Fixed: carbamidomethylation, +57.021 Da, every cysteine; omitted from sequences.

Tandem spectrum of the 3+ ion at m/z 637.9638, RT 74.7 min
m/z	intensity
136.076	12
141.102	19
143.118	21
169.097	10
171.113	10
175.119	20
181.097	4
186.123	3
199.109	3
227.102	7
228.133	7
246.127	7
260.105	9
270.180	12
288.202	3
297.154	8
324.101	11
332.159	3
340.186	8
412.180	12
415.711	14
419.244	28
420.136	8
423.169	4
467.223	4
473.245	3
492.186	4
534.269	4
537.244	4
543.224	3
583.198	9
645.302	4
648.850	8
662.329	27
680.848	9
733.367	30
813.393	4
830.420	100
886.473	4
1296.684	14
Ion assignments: 136.08 is imm. Y; 141.10 is internal PA-CO; 143.12 is internal GI-CO; 169.10 is internal PA; 171.11 is internal GI; 175.12 is y(1); 260.11 is internal CV; 288.20 is y(2); 297.15 is internal PAQ; 324.10 is b(2); 412.18 is internal PAQD; 415.71 is y(7) 2+; 419.24 is y(3); 420.14 is internal CVC; 423.17 is b(3); 534.27 is y(4); 543.22 is internal PAQDM; 583.20 is b(4); 645.30 is y(5)-NH3; 662.33 is y(5); 733.37 is y(6); 813.39 is y(7)-NH3; 830.42 is y(7)
Candidate: YCVCITDGIPAQDMIR
Match probability: 0.99
Molecular formula: C80H130N22O26S3 | Precursor mass error: +0.4 ppm | Share of listed intensity explained: 78% | Backbone bonds with an ion: 10 of 15 | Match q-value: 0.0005 | Measured neutral mass: 1910.870 Da | Residues whose order the peaks leave open: Y1-C2, I5-I9

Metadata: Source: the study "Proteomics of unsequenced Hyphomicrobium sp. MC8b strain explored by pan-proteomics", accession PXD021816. Species of origin: Hyphomicrobium sp. MC8b. Protein digestion was performed with trypsin. Spectrometer: Q Exactive HF.